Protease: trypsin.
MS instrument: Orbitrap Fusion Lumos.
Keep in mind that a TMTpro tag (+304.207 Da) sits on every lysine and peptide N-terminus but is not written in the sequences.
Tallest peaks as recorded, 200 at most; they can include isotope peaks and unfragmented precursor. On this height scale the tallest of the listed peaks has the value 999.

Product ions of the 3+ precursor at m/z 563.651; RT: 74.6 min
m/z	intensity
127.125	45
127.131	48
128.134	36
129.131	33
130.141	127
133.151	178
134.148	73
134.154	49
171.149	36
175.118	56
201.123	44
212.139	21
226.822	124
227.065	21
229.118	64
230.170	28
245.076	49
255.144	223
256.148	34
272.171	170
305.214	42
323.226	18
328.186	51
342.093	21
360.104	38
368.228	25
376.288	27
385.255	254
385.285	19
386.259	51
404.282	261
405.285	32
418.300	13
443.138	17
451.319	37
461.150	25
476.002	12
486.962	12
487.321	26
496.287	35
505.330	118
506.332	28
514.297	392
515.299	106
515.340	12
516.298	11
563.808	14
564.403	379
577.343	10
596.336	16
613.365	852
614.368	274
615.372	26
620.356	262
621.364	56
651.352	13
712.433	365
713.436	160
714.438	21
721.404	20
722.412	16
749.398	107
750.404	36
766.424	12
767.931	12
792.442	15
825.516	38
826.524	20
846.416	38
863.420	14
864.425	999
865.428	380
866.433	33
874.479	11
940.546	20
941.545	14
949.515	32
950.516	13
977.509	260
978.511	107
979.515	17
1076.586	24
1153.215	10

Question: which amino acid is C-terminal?
Residue: arginine (R).

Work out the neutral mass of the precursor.
1687.931 Da, found by subtracting 1.00728 from the m/z and multiplying the difference by 3.

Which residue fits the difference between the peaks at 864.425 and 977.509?
The residue mass of leucine or isoleucine (L/I) is 113.084, which matches the gap of 113.084.

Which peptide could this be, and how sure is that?
VTDEDLVVEIPR (near certain, 99%)

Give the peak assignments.
864.425 (b5+); 613.365 (y5+); 514.297 (y4+); 865.428 (b5+ iso1); 712.433 (y6+); 614.368 (y5+ iso1); 620.356 (b3+); 404.282 (b1+); 977.509 (b6+); 385.255 (y3+); 255.144 (y2-NH3+); 133.151 (reporter ion); 272.171 (y2+); 713.436 (y6+ iso1); 130.141 (reporter ion); 505.330 (b2+); 978.511 (b6+ iso1); 749.398 (b4+); 515.299 (y4+ iso1); 134.148 (reporter ion); 229.118 (internal-DL); 175.118 (y1+); 621.364 (b3+ iso1); 386.259 (y3+ iso1); 328.186 (internal-DLV); 245.076 (internal-DE); 134.154 (reporter ion); 127.131 (reporter ion); 127.125 (reporter ion); 201.123 (internal-DL-CO); 305.214 (cleaved tag); 360.104 (internal-DED); 825.516 (y7+); 846.416 (b5-H2O+); 128.134 (reporter ion); 750.404 (b4+ iso1); 496.287 (y4-H2O+); 256.148 (y2-NH3+ iso1); 866.433 (b5+ iso2); 129.131 (reporter ion); 405.285 (b1+ iso1); 949.515 (a6+); 506.332 (b2+ iso1); 376.288 (a1+); 487.321 (b2-H2O+); 615.372 (y5+ iso2); 461.150 (internal-TDED); 368.228 (y3-NH3+); 1076.586 (b7+); 227.065 (internal-DE-H2O); 714.438 (y6+ iso2); 342.093 (internal-DED-H2O); 721.404 (a4+); 826.524 (y7+ iso1); 940.546 (y8+); 979.515 (b6+ iso2); 596.336 (y5-NH3+); 722.412 (a4+ iso1); 941.545 (y8+ iso1); 950.516 (a6+ iso1); 516.298 (y4+ iso2)

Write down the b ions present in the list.
b1, b2, b3, b4, b5, b6 and b7.

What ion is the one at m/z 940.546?
m/z 940.546 is due to y8+, that is, the last 8 residues (DLVVEIPR), charge 1+.